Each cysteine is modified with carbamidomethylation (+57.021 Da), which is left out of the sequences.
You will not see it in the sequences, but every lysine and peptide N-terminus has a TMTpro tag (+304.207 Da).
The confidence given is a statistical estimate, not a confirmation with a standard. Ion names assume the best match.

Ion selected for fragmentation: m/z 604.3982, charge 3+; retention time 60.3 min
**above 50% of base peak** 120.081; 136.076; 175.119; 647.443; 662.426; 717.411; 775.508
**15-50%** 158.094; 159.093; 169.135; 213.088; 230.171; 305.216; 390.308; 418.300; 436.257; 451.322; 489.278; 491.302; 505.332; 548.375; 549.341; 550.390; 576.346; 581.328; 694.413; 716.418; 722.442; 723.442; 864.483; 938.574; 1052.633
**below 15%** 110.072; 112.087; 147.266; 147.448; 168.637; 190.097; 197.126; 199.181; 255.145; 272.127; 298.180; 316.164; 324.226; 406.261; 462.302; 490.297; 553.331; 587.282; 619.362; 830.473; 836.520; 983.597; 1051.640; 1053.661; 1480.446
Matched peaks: 136.076 = imm(Y); 305.216 = intact tag; 324.226 = y3(2+); 436.257 = b1; 451.322 = y1; 549.341 = b2; 550.390 = y2; 647.443 = y3; 662.426 = b3; 775.508 = b4; 938.574 = b5
Best hit: MILIYLLPVK
Confidence: 99%
Molecular formula: C76[13C]14H153N13[15N]4O18S
Calculated monoisotopic mass: 1810.1651 Da
Matched intensity: 38%
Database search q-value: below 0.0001
Protein match: PCI domain-containing protein 2 (Pcid2, Q8BFV2)
Taxon: Mus musculus
Likely interfering peptide: TFIGIFLIDGVTGR, 3+, precursor 605.03. Ions: 175.119 = y1; 489.278 = y5; 553.331 = b2; 723.442 = b4; 830.473 = y8; 836.520 = b5; 983.597 = b6

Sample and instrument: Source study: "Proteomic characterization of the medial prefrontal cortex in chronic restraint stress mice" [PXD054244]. Sample source (organism): Mus musculus. Sample details: material: medial prefrontal cortex. For digestion, trypsin was used. Instrument | Orbitrap Fusion Lumos.